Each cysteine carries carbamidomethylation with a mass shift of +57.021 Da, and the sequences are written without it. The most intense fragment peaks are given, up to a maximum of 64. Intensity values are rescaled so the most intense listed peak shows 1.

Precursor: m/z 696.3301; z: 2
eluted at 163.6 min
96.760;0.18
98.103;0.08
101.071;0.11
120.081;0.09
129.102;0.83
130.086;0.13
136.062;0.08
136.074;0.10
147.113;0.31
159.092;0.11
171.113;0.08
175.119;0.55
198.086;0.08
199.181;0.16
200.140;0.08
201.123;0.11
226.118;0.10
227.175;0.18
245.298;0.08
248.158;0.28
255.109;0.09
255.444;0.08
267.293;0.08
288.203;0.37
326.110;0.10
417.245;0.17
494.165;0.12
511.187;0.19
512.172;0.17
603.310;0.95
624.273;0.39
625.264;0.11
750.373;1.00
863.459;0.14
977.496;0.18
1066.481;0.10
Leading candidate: EGGGNNLFGEEIR, very high, 99%
Modified residues: none
Elemental formula: C58H90N18O22
Share of listed intensity explained: 54%
Bond coverage: 7 of 12
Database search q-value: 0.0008
Protein: Glutathione synthetase (TRIADDRAFT_52594, B3RJE3)
Position in protein: 372-384
Observed mass: 1390.646 Da
Marked peaks: [(120.081, "immonium F"), (175.119, "y1"), (288.203, "y2"), (417.245, "y3"), (511.187, "b6-H2O"), (512.172, "b6-NH3"), (603.310, "y5"), (624.273, "b7-H2O"), (625.264, "b7-NH3"), (750.373, "y6"), (863.459, "y7"), (977.496, "y8")]

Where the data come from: The biological source of the sample is Trichoplax sp. H2. Recorded for this sample: material: whole animals. Proteolysis: trypsin. Recorded with HCD fragmentation (instrument: Q Exactive).